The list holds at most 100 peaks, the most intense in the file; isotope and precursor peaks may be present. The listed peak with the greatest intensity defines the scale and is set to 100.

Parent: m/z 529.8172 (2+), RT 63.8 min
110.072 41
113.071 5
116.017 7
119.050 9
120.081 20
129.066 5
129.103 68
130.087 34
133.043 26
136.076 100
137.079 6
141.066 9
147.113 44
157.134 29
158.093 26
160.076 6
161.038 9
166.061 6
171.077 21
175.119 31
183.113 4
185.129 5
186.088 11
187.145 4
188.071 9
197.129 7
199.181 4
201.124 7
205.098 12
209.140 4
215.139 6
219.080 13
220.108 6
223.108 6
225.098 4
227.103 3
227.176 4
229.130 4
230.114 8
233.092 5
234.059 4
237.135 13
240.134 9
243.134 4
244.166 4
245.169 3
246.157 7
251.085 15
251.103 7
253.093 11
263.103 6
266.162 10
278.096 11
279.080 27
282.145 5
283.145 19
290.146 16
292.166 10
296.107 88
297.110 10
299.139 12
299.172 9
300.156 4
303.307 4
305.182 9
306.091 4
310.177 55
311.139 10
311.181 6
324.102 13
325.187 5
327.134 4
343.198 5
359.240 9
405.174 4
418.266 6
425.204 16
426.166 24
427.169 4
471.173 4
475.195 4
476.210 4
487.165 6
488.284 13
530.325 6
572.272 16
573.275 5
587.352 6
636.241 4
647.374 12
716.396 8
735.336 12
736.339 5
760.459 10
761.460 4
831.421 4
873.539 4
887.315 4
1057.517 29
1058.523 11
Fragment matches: 129.103 y1-H2O | 130.087 y1-NH3 | 147.113 y1 | 158.093 a2 | 186.088 b2 | 201.124 y2-NH3 | 282.145 b3-NH3 | 299.172 b3 | 305.182 y3 | 418.266 y4 | 647.374 y6 | 760.459 y7 | 761.460 y7 M+1 | 873.539 y8
Top hit: NALLTQISAK
Certainty: 90%
Runners-up: none in contention
Mods: none
Molecular formula: C46H83N13O15
Theoretical neutral mass: 1057.6132 Da
Intensity explained: 20%
Protein: Golgb1 protein (Golgb1, B2RWW2)
Location: 1859-1868
Precursor neutral mass: 1057.620 Da
Order taken from the database: N1-A2, T5-Q6, S8-A9
Likely co-fragmented peptide: C(+57.02)YYFDYK, charge 2, m/z 529.72; its peaks: 310.177 y2 | 324.102 b2 | 425.204 y3 | 487.165 b3 | 572.272 y4 | 735.336 y5

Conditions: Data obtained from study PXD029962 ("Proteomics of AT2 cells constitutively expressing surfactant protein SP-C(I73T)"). The biological source of the sample is Mus musculus. Experimental condition: strain: C57BL/6J; material: isolated lung alveolar type 2 cells; genotype: Sftpc I73T knock-in (I73T/CreERT). Proteolytic enzyme: trypsin. Spectra from Q Exactive HF, fragmentation method HCD.